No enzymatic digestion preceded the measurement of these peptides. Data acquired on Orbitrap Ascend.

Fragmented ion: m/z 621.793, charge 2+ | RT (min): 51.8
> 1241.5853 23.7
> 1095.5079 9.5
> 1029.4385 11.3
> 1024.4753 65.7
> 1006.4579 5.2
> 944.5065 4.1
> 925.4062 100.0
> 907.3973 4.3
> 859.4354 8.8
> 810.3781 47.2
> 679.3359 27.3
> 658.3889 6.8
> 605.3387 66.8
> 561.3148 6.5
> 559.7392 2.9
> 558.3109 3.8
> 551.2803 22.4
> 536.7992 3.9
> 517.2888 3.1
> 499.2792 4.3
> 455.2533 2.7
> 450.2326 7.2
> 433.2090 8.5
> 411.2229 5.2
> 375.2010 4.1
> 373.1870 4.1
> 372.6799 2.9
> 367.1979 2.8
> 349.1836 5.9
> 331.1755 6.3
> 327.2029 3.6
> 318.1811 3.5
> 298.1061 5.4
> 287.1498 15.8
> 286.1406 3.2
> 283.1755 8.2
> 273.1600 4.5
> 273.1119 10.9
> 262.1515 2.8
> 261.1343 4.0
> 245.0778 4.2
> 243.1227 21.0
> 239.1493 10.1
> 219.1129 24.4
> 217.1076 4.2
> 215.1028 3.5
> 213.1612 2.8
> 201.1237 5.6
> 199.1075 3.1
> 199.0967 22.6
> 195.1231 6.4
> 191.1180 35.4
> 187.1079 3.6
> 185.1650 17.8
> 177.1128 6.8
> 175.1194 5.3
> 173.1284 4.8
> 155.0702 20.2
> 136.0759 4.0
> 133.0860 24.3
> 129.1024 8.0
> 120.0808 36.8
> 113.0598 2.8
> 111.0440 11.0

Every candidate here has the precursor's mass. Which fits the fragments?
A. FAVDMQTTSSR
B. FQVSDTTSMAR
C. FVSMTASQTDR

Pick A, FAVDMQTTSSR. The matched b and y ions number 13 for A, 3 for B and 2 for C.

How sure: confident
Marked peaks: 925.4062 -> y8 | 1024.4753 -> y9 | 810.3781 -> y7 | 120.0808 -> Imm-F | 191.1180 -> a2 | 679.3359 -> y6 | 219.1129 -> b2 | 551.2803 -> y5 | 1095.5079 -> y10 | 433.2090 -> b4 | 450.2326 -> y4 | 331.1755 -> y3-H2O | 349.1836 -> y3 | 175.1194 -> y1 | 1006.4579 -> y9-H2O | 907.3973 -> y8-H2O | 187.1079 -> internal VD-CO | 318.1811 -> b3 | 215.1028 -> internal VD | 286.1406 -> internal AVD | 262.1515 -> y2